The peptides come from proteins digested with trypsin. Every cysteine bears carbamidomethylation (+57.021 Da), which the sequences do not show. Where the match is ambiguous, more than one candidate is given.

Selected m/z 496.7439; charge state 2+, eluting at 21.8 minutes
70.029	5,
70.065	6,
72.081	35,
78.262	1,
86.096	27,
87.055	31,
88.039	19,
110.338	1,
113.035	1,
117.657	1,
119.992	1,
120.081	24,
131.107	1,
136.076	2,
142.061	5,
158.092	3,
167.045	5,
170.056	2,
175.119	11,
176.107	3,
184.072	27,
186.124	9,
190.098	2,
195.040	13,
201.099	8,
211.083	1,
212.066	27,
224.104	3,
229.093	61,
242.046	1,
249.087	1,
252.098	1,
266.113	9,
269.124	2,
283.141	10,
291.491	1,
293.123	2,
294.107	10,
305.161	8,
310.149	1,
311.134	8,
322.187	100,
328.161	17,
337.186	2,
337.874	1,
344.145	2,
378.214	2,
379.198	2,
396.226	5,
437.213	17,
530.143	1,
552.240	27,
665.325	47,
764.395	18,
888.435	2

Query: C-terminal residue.
Residue: arginine (R).

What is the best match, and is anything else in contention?
NNVIDDFR
Match confidence: 0.99

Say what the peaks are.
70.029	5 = unknown,
70.065	6 = unknown,
72.081	35 = immonium V,
78.262	1 = unknown,
86.096	27 = immonium L/I,
87.055	31 = a1+,
88.039	19 = immonium D,
110.338	1 = unknown,
113.035	1 = unknown,
117.657	1 = unknown,
119.992	1 = unknown,
120.081	24 = immonium F,
131.107	1 = unknown,
136.076	2 = unknown,
142.061	5 = unknown,
158.092	3 = y1-NH3+,
167.045	5 = unknown,
170.056	2 = unknown,
175.119	11 = y1+,
176.107	3 = unknown,
184.072	27 = unknown,
186.124	9 = unknown,
190.098	2 = unknown,
195.040	13 = unknown,
201.099	8 = a2+,
211.083	1 = b2-H2O+,
212.066	27 = b2-NH3+,
224.104	3 = unknown,
229.093	61 = b2+,
242.046	1 = unknown,
249.087	1 = unknown,
252.098	1 = unknown,
266.113	9 = unknown,
269.124	2 = unknown,
283.141	10 = unknown,
291.491	1 = unknown,
293.123	2 = unknown,
294.107	10 = unknown,
305.161	8 = y2-NH3+,
310.149	1 = b3-H2O+,
311.134	8 = b3-NH3+,
322.187	100 = y2+,
328.161	17 = b3+,
337.186	2 = unknown,
337.874	1 = unknown,
344.145	2 = int. IDD,
378.214	2 = unknown,
379.198	2 = unknown,
396.226	5 = unknown,
437.213	17 = y3+,
530.143	1 = unknown,
552.240	27 = y4+,
665.325	47 = y5+,
764.395	18 = y6+,
888.435	2 = unknown